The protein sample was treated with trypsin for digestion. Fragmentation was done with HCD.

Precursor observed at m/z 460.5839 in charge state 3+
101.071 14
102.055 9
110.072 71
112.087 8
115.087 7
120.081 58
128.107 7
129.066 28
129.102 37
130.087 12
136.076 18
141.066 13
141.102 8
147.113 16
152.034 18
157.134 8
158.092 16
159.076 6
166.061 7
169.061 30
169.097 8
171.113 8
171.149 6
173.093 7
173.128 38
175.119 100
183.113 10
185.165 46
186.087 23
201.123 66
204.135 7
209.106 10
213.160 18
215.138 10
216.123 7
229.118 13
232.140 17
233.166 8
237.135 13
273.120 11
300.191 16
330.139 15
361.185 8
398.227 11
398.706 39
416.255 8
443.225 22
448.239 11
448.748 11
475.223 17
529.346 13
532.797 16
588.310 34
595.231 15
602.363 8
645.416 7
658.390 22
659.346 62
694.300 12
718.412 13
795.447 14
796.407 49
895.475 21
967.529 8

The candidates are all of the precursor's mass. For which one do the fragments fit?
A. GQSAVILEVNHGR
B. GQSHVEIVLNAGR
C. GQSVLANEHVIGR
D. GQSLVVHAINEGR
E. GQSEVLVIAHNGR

D, namely GQSLVVHAINEGR. Tally of matched b and y ions: 5 for A, 4 for B, 6 for C, 12 for D and 4 for E.

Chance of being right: 99%
Peak identities:
m/z 101.07: Q immonium
m/z 102.06: E immonium
m/z 110.07: H immonium
m/z 112.09: R-NH3 immonium
m/z 158.09: a2
m/z 169.06: b2-NH3
m/z 173.13: int(SL-CO)
m/z 175.12: y1
m/z 183.11: int(SL-H2O)
m/z 185.17: int(LV-CO)
m/z 186.09: b2
m/z 201.12: int(SL)
m/z 213.16: int(LV)
m/z 232.14: y2
m/z 237.14: int(VH)
m/z 273.12: b3
m/z 300.19: int(SLV)
m/z 361.19: y3
m/z 398.71: y7++
m/z 448.24: y8++
m/z 475.22: y4
m/z 588.31: y5
m/z 659.35: y6
m/z 796.41: y7
m/z 895.48: y8